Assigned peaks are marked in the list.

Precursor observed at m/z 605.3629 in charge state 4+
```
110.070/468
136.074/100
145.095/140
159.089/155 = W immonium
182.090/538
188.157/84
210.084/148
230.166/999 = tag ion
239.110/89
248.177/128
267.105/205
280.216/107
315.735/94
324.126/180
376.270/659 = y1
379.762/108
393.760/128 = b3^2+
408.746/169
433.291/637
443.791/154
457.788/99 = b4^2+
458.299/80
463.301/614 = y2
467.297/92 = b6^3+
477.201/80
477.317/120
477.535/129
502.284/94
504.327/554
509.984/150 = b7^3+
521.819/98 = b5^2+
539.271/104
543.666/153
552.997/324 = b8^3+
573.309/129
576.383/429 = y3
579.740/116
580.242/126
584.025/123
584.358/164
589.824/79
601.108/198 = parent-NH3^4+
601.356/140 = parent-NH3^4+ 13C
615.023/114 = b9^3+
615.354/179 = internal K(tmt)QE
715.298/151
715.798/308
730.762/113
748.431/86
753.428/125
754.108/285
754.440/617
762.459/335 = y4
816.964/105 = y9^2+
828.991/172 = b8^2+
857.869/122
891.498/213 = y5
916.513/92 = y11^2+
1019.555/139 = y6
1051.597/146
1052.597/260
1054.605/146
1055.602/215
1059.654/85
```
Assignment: (tmt)-K(tmt)AQQQK(tmt)QEWLSK(tmt) - firm, 99%
Mods: a TMT 6/10/11-plex tag on the N-terminus, a TMT 6/10/11-plex tag on K1, a TMT 6/10/11-plex tag on K6 and a TMT 6/10/11-plex tag on K12
Molecular formula: C98[13C]16H188N24[15N]4O28
Share of listed intensity explained: 40%
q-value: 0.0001
Organism: Mus musculus
Order not fixed by the main ion series: A2-Q3

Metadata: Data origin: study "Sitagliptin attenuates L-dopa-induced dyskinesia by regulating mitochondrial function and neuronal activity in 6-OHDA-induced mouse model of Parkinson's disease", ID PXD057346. Sample origin: Mus musculus. Sample details: run type: fraction series; material: striatum; mixed conditions: vehicle + L-dopa and sitagliptin + L-dopa; fraction: fraction 01. The protease here was trypsin. Measured on Orbitrap Exploris 240 (HCD).